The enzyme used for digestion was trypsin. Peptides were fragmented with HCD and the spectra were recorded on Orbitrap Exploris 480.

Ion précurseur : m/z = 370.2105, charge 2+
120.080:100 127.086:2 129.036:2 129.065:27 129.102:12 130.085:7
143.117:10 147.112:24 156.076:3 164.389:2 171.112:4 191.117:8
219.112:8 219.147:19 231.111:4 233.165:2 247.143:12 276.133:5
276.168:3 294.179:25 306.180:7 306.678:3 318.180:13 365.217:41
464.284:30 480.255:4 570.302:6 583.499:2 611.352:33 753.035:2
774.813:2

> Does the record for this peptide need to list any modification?
No, nothing to report.

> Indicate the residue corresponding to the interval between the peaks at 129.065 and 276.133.
They sit 147.068 apart, and that matches phenylalanine (F) (residue mass 147.068).

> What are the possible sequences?
#1 GAFVAFK | confident, 99%

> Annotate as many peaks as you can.
120.080 (imm(F)); 129.065 (b2+); 129.102 (y1-H2O+); 130.085 (y1-NH3+); 143.117 (internal VA-CO); 147.112 (y1+); 171.112 (internal VA); 191.117 (internal AF-CO); 219.112 (internal AF); 219.147 (internal FV-CO); 247.143 (internal FV); 276.133 (b3+); 276.168 (y2-H2O+); 294.179 (y2+); 306.180 (y5++); 318.180 (internal AFV); 365.217 (y3+); 464.284 (y4+); 611.352 (y5+)

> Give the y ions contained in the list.
y1, y2, y3, y4 and y5.